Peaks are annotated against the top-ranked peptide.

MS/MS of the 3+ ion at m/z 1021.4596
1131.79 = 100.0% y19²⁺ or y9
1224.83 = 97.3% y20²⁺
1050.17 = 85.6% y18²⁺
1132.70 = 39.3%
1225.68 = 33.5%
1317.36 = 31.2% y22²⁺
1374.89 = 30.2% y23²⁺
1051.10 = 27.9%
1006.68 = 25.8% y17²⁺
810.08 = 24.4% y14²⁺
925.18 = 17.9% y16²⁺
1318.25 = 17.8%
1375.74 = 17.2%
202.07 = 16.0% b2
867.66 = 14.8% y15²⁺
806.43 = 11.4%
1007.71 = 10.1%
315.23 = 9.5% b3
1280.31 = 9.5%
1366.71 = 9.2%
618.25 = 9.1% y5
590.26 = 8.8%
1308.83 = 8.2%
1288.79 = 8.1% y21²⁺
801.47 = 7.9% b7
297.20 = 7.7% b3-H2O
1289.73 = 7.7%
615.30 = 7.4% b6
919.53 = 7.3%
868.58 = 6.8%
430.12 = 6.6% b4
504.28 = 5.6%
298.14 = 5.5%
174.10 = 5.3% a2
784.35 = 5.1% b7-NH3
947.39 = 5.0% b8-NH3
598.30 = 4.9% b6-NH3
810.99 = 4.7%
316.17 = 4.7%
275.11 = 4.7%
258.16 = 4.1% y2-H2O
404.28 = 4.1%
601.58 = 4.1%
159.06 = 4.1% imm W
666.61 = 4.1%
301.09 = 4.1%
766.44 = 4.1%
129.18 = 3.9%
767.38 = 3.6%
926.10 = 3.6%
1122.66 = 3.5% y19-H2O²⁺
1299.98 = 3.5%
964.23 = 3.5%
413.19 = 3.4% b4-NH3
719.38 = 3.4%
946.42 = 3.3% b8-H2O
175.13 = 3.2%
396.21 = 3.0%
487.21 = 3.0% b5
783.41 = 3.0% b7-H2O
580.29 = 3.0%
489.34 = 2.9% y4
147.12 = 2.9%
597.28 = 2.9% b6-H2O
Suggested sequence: NSLDGQWYSYDDSTVEALREDEVNTR, 0.99
Modified residues: none
Formula: C129H192N36O51
Calculated mass: 3061.3537 Da
Precursor mass error: +1.1 ppm
Share of listed intensity explained: 65%
Bond coverage: 13 of 25
Precursor neutral mass: 3061.357 Da
Stretches of unproven order: N1-S2, S13-D21, V23-R26

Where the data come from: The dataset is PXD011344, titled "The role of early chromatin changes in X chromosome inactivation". The sample was sourced from Mus musculus. Sample conditions: strain: TX1072 female embryonic stem cell line or derived clone; material: embryonic stem cell nuclear extract; extract: anti-FLAG immunoprecipitation, on-bead digest. The protease here was trypsin. The measurements used Orbitrap Fusion as the mass spectrometer and HCD for fragmentation. Fragment tolerance: 0.5 m/z.